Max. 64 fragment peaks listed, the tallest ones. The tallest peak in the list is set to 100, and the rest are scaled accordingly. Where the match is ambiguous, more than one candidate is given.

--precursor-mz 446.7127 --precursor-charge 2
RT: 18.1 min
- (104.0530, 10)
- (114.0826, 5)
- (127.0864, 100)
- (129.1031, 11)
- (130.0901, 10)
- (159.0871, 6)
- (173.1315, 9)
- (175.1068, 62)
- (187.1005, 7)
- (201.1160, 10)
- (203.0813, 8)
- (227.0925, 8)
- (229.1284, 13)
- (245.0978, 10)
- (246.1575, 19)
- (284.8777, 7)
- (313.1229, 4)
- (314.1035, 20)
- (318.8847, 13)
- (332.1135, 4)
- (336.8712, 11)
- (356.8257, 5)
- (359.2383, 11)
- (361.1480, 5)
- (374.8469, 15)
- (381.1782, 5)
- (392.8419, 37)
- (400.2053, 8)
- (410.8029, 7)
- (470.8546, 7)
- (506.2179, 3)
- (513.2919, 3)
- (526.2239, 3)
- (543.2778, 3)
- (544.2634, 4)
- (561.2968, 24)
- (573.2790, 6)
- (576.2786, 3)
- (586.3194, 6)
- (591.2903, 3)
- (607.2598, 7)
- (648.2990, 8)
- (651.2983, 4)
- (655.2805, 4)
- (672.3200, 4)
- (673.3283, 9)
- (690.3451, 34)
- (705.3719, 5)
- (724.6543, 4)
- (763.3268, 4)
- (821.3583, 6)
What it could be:
1. AMEDSIAR, 0.98
Theoretical neutral mass: 891.4120 Da; Precursor error: -1.3 ppm; Bond coverage: 4 of 7; Protein match: HTH-type transcriptional regulator RamB (ramB, Q8NTD8); Location: 185-192; Taxon: Corynebacterium glutamicum
Fragment annotation: 104.0530: Imm-M, 203.0813: b(2), 229.1284: y(2)-NH3, 246.1575: y(2), 359.2383: y(3), 543.2778: y(5)-H2O, 544.2634: y(5)-NH3, 561.2968: y(5), 672.3200: y(6)-H2O, 673.3283: y(6)-NH3, 690.3451: y(6)

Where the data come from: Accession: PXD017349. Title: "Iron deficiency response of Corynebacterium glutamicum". Taxon: Corynebacterium glutamicum ATCC 13032. Sample details: strain: ATCC 13032; genotype: wild type; material: cells; medium: glucose minimal medium; time: late exponential phase; treatment: regular iron; dose: 36 µM iron. The proteins had been digested by trypsin. The spectra were recorded on TripleTOF 6600.